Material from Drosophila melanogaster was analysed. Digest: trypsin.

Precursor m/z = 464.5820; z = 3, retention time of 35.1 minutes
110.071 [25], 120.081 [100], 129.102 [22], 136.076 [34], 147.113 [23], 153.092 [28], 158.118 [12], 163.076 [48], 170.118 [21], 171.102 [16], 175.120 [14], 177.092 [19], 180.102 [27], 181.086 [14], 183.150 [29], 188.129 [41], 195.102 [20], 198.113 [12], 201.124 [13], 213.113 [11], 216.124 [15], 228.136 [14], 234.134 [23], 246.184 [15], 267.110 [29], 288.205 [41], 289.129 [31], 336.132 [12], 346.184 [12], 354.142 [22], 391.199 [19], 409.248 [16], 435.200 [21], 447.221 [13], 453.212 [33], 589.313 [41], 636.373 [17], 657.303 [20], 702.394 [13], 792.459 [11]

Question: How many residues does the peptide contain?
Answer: 12 amino acid residues.

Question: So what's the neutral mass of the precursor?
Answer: Neutral mass = 3 × (m/z − 1.00728) = 1390.724 Da.

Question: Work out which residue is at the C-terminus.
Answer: K = lysine.

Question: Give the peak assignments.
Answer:
- 147.113: y1
- 246.184: y2
- 409.248: y3
- 636.373: y5
- 792.459: y7
- 267.110: b2
- 354.142: b3
- 453.212: b4
- 657.303: b6
- 129.102: y1-H2O
- 336.132: b3-H2O
- 435.200: b4-H2O
- 391.199: internal NLY
- 110.071: imm. H
- 120.081: imm. F
- 136.076: imm. Y

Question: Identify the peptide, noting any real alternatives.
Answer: HESVFGVNLYVK
Confidence: very strong, 99%

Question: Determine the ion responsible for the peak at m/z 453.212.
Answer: m/z 453.212 is labelled b4, which refers to the first 4 residues (HESV), charge 1+.